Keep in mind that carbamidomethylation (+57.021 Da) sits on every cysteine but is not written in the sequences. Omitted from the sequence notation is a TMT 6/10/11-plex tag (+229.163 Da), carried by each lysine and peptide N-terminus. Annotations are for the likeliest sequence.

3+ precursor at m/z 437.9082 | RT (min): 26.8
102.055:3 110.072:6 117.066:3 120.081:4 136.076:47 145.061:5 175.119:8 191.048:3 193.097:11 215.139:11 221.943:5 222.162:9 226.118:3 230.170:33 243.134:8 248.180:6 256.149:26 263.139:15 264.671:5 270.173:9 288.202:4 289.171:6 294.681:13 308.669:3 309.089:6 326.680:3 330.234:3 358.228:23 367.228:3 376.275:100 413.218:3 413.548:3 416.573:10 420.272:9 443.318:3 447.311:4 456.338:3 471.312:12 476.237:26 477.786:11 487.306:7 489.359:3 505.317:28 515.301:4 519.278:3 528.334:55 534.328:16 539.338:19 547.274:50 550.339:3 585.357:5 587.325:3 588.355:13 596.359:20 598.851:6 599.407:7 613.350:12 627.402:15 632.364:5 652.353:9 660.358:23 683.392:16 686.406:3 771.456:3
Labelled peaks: {"102.055": "imm(E)", "230.170": "cleaved tag", "294.681": "y3-CH4SO++", "326.680": "y3++", "376.275": "y1+", "416.573": "p-CH4SO+++", "476.237": "b2+", "487.306": "y2-H2O+", "505.317": "y2+", "519.278": "a3+", "547.274": "b3+", "588.355": "y3-CH4SO+", "632.364": "a4+", "652.353": "y3+", "660.358": "b4+"}
Proposed peptide: MDAIM(+15.99)EK (0.98)
Modified residues: oxidation on M5
Elemental formula: C50[13C]8H100N10[15N]2O17S2
Error: +3.6 ppm
Bond coverage: 5 of 6
Protein match: ATP phosphoribosyltransferase (hisG, A0A6P1ZJL5)
Species: Oceanidesulfovibrio marinus
Order not shown by the fragments: M1-D2

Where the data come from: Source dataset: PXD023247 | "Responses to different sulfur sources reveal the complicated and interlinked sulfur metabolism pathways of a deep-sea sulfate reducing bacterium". This one is from Oceanidesulfovibrio marinus. Recorded for this sample: run type: fraction series; strain: CS1; material: cells. The sample was digested using trypsin. Instrument = Q Exactive Plus; fragmentation = HCD.